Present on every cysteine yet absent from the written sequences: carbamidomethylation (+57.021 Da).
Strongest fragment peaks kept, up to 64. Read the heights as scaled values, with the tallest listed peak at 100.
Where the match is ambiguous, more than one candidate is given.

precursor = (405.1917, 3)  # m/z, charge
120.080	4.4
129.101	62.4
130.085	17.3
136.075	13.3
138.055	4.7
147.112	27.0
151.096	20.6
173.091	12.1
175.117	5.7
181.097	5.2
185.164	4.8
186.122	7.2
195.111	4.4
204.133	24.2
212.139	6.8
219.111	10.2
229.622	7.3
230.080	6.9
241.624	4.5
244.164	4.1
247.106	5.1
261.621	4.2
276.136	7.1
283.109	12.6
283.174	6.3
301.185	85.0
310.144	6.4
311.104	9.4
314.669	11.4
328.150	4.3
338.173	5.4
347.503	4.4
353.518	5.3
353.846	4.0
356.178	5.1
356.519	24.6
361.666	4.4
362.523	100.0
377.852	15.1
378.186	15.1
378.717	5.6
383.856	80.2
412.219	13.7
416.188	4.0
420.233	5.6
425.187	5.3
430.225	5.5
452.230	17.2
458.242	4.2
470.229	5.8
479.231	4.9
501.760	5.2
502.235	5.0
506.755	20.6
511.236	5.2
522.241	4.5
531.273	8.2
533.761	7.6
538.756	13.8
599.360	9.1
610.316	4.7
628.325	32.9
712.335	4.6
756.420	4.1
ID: M(ox)YM(ox)KPTEPGK, 99%
PTMs: oxidation on M1 and oxidation on M3
Formula: C52H84N12O17S2
Precursor mass error: +1.1 ppm
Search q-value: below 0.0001
From protein: Argonaute protein wago-1 (wago-1, Q21770)
Position in protein: 62-71
Peak identities: 129.101 (y1-H2O); 130.085 (y1-NH3); 136.075 (immonium Y); 147.112 (y1); 151.096 (y3++); 186.122 (y2-H2O); 204.133 (y2); 247.106 (b2-CH4SO); 283.109 (a2); 283.174 (y3-H2O); 301.185 (y3); 311.104 (b2); 314.669 (y6++); 328.150 (int PTE); 356.178 (y9+++); 378.717 (y7++); 383.856 (prec-CH4SO+++); 412.219 (y4-H2O); 420.233 (y8-CH4SO++); 430.225 (y4); 452.230 (y8++); 501.760 (y9-CH4SO++); 531.273 (y5); 533.761 (y9++); 610.316 (y6-H2O); 628.325 (y6); 756.420 (y7)

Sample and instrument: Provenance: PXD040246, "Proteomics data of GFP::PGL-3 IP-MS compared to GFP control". The sample comes from Caenorhabditis elegans. Sample details: material: embryos; treatment: heat stress (26 °C); extract: GFP-Trap immunoprecipitation. The protease used was trypsin. The measurements used Orbitrap Exploris 480 as the mass spectrometer and HCD for fragmentation.